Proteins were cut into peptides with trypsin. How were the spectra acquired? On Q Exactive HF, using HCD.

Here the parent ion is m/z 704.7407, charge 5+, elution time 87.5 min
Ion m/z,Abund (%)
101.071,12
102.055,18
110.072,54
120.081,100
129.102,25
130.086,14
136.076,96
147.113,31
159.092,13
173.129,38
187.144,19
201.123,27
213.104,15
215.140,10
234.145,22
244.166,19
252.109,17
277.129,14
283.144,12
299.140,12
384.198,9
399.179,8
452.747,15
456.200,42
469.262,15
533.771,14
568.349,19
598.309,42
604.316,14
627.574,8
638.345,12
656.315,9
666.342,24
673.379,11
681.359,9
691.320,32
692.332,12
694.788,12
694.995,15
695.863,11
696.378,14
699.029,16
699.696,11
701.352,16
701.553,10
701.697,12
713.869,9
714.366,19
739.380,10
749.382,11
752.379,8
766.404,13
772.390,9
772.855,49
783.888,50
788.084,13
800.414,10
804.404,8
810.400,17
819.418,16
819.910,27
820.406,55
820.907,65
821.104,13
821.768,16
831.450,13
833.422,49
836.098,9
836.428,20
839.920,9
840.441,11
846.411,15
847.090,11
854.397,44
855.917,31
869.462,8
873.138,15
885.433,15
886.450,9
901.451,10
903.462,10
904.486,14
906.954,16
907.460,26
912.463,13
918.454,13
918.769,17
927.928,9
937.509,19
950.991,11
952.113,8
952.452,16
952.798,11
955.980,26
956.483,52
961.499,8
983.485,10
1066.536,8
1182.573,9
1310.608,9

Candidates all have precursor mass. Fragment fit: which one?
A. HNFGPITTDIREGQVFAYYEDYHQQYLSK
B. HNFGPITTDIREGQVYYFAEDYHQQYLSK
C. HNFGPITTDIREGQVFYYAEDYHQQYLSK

C, namely HNFGPITTDIREGQVFYYAEDYHQQYLSK. The b and y ion matches total 22 for A, 21 for B and 24 for C.

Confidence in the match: very high
Matched peaks:
101.071 immonium Q
102.055 immonium E
110.072 immonium H
120.081 immonium F
129.102 y1-H2O+
130.086 y1-NH3+
136.076 immonium Y
147.113 y1+
173.129 internal LS-CO
187.144 internal IT-CO
201.123 internal LS
215.140 internal IT
234.145 y2+
252.109 b2+
277.129 b5++
384.198 b7++
399.179 b3+
456.200 b4+
533.771 y8++
638.345 y5+
666.342 b6+
691.320 y11++
749.382 b7-H2O+
766.404 y6+
772.855 y12++
783.888 b14++
833.422 b15++
846.411 y20+++
854.397 y13++
886.450 y7-NH3+
903.462 y7+
906.954 b16++
907.460 b16++ isotope
918.769 b23+++
927.928 y14++
952.113 y23+++
952.452 y23+++ isotope
1066.536 y8+
1310.608 y10+